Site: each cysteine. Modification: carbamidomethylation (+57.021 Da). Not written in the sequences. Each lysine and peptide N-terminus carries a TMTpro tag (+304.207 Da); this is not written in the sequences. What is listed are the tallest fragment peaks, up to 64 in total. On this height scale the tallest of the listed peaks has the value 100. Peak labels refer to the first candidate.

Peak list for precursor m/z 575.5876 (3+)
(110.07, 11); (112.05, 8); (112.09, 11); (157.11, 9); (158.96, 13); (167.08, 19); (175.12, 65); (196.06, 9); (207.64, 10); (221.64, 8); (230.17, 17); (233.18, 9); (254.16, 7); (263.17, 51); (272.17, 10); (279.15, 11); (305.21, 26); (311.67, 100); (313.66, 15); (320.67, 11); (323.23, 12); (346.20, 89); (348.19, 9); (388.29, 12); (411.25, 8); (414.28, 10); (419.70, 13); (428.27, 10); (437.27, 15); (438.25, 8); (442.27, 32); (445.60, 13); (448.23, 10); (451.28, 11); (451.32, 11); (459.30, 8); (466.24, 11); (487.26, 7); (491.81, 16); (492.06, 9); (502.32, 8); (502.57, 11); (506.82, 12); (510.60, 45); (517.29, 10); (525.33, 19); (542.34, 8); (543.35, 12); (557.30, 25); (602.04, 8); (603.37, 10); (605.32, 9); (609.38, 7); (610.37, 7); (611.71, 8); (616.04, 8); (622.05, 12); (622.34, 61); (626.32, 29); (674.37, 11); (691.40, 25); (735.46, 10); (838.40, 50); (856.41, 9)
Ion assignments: H immonium (110.07), R-NH3 immonium (112.09), y1-H2O (157.11), y1 (175.12), b1^2 (221.64), internal-PR (254.16), y4^2 (263.17), b2^2 (279.15), intact tag (305.21), b3-H3PO4^2 (313.66), y6-H3PO4^2 (346.20), y3-NH3 (411.25), a1 (414.28), b5-H3PO4^2 (419.70), y3 (428.27), b1 (442.27), y4 (525.33), b2 (557.30), b3-H3PO4 (626.32), y6-H3PO4 (691.40), b5-H3PO4 (838.40)
Sequence: HDS[Phospho]PDPS[Phospho]PPRR
Assignment confidence: 99%
Other contenders: -
Precursor error: +0.3 ppm
Cleavages seen: 5 of 10
Protein match: BUD13 homolog (BUD13, Q9BRD0)
Species: Homo sapiens
Neutral mass: 1723.741 Da
Order not fixed by the main ion series: S3-S7, P9-R10

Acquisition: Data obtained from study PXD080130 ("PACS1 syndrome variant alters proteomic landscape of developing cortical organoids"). The material is from Homo sapiens. Experimental condition: material: cortical organoids. Peptides were generated by digestion with trypsin. Acquired on Orbitrap Fusion Lumos with HCD.